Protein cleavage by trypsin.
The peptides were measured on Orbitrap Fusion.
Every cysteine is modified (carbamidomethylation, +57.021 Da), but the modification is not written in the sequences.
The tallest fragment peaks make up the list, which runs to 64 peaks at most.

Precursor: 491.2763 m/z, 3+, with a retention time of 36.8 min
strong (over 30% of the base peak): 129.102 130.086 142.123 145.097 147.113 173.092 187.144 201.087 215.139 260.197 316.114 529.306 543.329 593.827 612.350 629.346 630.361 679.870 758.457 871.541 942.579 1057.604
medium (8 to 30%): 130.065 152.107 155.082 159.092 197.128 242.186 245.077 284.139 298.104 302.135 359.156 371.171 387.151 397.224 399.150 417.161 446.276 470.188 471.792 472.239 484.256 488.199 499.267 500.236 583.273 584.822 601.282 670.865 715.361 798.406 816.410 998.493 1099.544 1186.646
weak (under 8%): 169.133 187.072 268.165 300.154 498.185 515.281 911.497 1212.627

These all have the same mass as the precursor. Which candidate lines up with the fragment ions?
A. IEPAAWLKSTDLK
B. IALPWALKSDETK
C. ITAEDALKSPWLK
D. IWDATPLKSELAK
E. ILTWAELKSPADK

Candidate C: ITAEDALKSPWLK. Match counts for b and y ions: 4 for A, 2 for B, 18 for C, 4 for D and 2 for E.

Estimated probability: 99%
Assignments:
129.102 y1-H2O
130.086 y1-NH3
145.097 int(TA-CO)
147.113 y1
155.082 int(TA-H2O)
159.092 imm W
173.092 int(TA)
187.072 int(DA)
187.144 a2
197.128 b2-H2O
201.087 int(AE)
215.139 b2
242.186 y2-H2O
245.077 int(ED)
260.197 y2
268.165 b3-H2O
284.139 int(PW)
298.104 int(AED-H2O)
300.154 int(DAL)
302.135 int(TAE)
316.114 int(AED)
371.171 int(SPW)
387.151 int(AEDA)
397.224 int(PWL)
417.161 int(TAED)
446.276 y3
471.792 y8++
484.256 int(SPWL)
499.267 int(KSPW)
529.306 y9++
543.329 y4
583.273 b6-H2O
584.822 y10-H2O++
593.827 y10++
601.282 b6
612.350 y5-H2O
629.346 y11++
630.361 y5
670.865 y12-H2O++
679.870 y12++
758.457 y6
871.541 y7
942.579 y8
1057.604 y9
1186.646 y10
1212.627 b11